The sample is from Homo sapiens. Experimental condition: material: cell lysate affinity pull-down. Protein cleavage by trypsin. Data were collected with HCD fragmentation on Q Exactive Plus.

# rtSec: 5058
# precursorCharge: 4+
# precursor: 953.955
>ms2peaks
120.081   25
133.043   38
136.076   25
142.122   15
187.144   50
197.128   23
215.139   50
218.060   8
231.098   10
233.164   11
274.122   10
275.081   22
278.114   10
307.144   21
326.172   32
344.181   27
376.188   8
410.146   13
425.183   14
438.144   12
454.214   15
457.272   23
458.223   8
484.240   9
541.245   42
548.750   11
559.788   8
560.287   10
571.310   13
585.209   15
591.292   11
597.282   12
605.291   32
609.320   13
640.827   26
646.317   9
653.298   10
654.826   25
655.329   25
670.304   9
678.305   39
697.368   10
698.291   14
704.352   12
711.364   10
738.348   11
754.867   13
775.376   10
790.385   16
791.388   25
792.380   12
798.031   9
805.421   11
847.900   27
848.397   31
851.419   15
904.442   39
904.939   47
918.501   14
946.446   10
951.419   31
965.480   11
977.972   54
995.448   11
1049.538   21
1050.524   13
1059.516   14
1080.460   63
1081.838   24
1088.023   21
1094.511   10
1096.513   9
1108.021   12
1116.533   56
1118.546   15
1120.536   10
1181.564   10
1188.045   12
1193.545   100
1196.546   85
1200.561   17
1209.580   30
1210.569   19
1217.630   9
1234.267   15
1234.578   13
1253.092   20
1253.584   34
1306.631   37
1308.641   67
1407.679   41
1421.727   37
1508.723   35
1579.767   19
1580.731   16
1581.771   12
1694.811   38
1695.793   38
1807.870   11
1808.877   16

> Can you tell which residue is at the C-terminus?
Lysine, K.

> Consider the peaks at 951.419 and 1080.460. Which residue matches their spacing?
Here the gap is 129.041, a match for glutamate (E) with its residue mass of 129.043.

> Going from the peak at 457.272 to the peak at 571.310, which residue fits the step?
Gap: 114.038 | Match: asparagine (N) | Residue mass: 114.043

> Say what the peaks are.
imm F = 120.081; imm C(cam) = 133.043; imm Y = 136.076; a2 = 187.144; b2-H2O = 197.128; b2 = 215.139; internal C[Carbamidomethyl]G = 218.060; internal TE = 231.098; internal LC[Carbamidomethyl] = 274.122; internal C[Carbamidomethyl]GG = 275.081; internal GGY = 278.114; y2 = 307.144; b3-H2O = 326.172; b3 = 344.181; internal FID = 376.188; internal GGYF = 425.183; internal C[Carbamidomethyl]GGY = 438.144; y3 = 454.214; b4 = 457.272; internal TELN = 458.223; y4 = 541.245; b5 = 571.310; y9^2 = 597.282; b10^2 = 605.291; b11-NH3^2 = 646.317; b11^2 = 654.826; b11^2 iso1 = 655.329; y5 = 678.305; y11^2 = 704.352; b12^2 = 711.364; internal PHLMC[Carbamidomethyl]V = 738.348; y12^2 = 754.867; y13^2 = 790.385; y6 = 791.388; y20^3 = 798.031; b7 = 805.421; y14^2 = 847.900; b15^2 = 848.397; y15^2 = 904.442; y15^2 iso1 = 904.939; b8 = 918.501; y7 = 951.419; y16^2 = 977.972; b9 = 1049.538; y17^2 = 1059.516; y8 = 1080.460; y18^2 = 1088.023; y19-NH3^2 = 1108.021; y19^2 = 1116.533; b29^3 = 1120.536; y20-NH3^2 = 1188.045; y9 = 1193.545; y20^2 = 1196.546; b10 = 1209.580; y21^2 = 1253.092; y21^2 iso1 = 1253.584; y10 = 1306.631; b11 = 1308.641; y11 = 1407.679; b12 = 1421.727; y12 = 1508.723; y13 = 1579.767; b13 = 1581.771; y14 = 1694.811; b15 = 1695.793; y15 = 1807.870; y15 iso1 = 1808.877

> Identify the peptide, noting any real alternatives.
1. ITELNPHLMC[Carbamidomethyl]VLC[Carbamidomethyl]GGYFIDATTIIEC[Carbamidomethyl]LHSFC[Carbamidomethyl]K (99%)

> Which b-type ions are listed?
b2, b3, b4, b5, b7, b8, b9, b10, b11, b12, b13, b15 and b29.

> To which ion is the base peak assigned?
The identity of the m/z 1193.545 peak is y9: the last 9 residues (IECLHSFCK), charge 1+.

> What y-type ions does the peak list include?
y2, y3, y4, y5, y6, y7, y8, y9, y10, y11, y12, y13, y14, y15, y16, y17, y18, y19, y20 and y21.